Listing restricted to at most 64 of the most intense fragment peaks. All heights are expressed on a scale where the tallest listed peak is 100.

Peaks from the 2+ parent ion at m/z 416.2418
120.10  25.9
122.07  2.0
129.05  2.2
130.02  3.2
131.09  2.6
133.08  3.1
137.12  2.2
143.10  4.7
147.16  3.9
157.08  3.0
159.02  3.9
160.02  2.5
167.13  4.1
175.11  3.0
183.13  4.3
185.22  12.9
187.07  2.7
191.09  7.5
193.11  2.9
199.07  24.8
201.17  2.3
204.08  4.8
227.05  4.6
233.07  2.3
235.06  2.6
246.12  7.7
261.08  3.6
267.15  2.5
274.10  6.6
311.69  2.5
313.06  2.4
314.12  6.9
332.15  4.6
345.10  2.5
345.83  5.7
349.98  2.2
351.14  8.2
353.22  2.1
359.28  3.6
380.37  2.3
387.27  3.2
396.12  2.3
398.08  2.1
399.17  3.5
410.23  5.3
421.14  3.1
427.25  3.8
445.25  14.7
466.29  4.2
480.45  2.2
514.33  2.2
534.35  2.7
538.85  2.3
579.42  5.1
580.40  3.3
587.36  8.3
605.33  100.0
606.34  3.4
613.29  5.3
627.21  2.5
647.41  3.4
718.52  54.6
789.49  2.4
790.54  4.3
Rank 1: ILFAMAR(+10) (55%); else LIAGC(cam)IGK (5%); else anything else (40%)
Another sequence also explains some of the peaks.
Observed mass: 830.469 Da
Annotation (best match):
120.10	Imm-F
167.13	y1-H2O
185.22	y1
199.07	a2
227.05	b2
387.27	y3
427.25	b4-H2O
445.25	b4
587.36	y5-H2O
605.33	y5
606.34	y5 M+1
647.41	b6
718.52	y6

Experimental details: Organism of origin: Homo sapiens. Conditions of this sample: strain: HEK293 Flp-In T-REx; material: whole cell lysate; medium: SILAC DMEM high glucose with 10% dialyzed FBS; time: 72 h after siRNA transfection; silac mix: TRABD siRNA versus non-targeting siRNA. The protease used was trypsin. Fragmentation: HCD; instrument: Orbitrap Ascend. Fragment m/z values are accurate only to about 0.5.